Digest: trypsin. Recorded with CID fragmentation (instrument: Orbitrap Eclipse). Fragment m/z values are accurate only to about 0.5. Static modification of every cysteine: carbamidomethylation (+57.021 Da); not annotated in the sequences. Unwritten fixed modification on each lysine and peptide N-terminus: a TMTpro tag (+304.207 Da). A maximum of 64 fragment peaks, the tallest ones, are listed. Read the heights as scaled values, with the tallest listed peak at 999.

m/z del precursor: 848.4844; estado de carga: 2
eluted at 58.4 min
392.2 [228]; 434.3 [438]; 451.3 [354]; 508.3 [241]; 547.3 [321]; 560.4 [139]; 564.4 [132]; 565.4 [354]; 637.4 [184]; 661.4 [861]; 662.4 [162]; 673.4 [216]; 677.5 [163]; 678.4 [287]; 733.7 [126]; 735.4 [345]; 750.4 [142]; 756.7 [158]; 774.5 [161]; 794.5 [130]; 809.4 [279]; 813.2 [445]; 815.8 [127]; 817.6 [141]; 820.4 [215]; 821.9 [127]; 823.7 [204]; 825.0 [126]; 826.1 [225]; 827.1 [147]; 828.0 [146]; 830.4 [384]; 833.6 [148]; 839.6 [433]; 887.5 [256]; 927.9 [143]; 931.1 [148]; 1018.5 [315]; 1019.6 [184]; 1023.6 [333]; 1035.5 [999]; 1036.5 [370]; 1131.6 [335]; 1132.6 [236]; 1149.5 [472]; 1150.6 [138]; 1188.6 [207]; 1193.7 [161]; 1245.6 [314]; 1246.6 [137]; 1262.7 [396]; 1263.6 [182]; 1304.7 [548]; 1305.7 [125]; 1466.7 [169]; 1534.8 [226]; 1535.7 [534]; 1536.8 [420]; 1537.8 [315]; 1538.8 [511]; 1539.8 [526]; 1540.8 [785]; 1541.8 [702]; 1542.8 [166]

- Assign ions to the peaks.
  451.3	y1
565.4	y2
678.4	y3
809.4	y4
1035.5	y6
1149.5	y7
1262.7	y8
434.3	b1
547.3	b2
661.4	b3
887.5	b5
1018.5	b6
1131.6	b7
1245.6	b8
839.6	precursor-H2O^2
662.4	b3 13C
1019.6	b6 13C
1036.5	y6 13C
1150.6	y7 13C
1246.6	b8 13C
1263.6	y8 13C

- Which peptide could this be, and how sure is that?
  1) EINPEMLNK (confidence 99%)

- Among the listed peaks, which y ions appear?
  y1, y2, y3, y4, y6, y7 and y8.

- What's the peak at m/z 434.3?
  That peak, m/z 434.3, is b1: the first residue (E), charge 1+.